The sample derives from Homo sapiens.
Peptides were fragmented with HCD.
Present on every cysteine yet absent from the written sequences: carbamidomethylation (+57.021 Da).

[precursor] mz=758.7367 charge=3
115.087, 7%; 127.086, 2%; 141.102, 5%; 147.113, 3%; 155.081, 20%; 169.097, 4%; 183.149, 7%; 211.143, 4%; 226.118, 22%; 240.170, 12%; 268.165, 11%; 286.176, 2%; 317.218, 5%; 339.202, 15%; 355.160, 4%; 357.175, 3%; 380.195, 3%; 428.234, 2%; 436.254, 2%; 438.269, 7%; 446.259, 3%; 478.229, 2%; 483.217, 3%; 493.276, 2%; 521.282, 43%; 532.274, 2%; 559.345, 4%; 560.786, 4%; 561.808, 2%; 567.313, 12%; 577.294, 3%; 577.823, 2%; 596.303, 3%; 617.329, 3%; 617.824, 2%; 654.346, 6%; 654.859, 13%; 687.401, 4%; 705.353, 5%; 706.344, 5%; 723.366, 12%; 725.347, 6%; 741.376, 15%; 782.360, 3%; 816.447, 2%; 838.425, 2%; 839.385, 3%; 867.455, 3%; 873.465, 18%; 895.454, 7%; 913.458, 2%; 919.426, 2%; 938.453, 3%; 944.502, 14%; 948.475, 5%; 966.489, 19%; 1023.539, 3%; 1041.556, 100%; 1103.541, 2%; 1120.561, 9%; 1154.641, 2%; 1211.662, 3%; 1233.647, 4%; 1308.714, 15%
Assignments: [(1041.556, "y10"), (521.282, "y10(2+)"), (226.118, "internal PQ"), (155.081, "internal PG"), (966.489, "b9"), (873.465, "y8"), (741.376, "b7"), (1308.714, "y13"), (339.202, "b3"), (944.502, "y9"), (654.859, "y13(2+)"), (567.313, "b5"), (723.366, "b7-18"), (268.165, "internal PGL"), (1120.561, "b11"), (438.269, "b4"), (183.149, "a2"), (654.346, "b6"), (948.475, "b9-18"), (141.102, "internal PA-28"), (317.218, "y3"), (169.097, "internal PA"), (211.143, "b2"), (1233.647, "b12"), (559.345, "y5"), (687.401, "y6"), (355.160, "internal PAGE"), (446.259, "y4"), (1211.662, "y12"), (380.195, "internal PQPG"), (1023.539, "y10-18"), (483.217, "internal PAGEQ"), (147.113, "y1"), (596.303, "internal PAGEQL"), (357.175, "internal QVE"), (1103.541, "b11-17"), (436.254, "internal PGLPA"), (816.447, "y7"), (493.276, "internal PQPGL"), (127.086, "internal PG-28"), (1154.641, "y11"), (838.425, "b8"), (577.823, "y11(2+)"), (428.234, "y8-18(2+)")]
Best candidate: PIQVESSPQPGLPAGEQLEGLK (confidence 99%)
Molecular formula: C100H164N26O34 | Calculated mass: 2273.1903 Da | Precursor error: -0.9 ppm | From protein: Cell division cycle-associated protein 3 (CDCA3, Q99618) | Protein's organism: Homo sapiens | Measured neutral mass: 2273.188 Da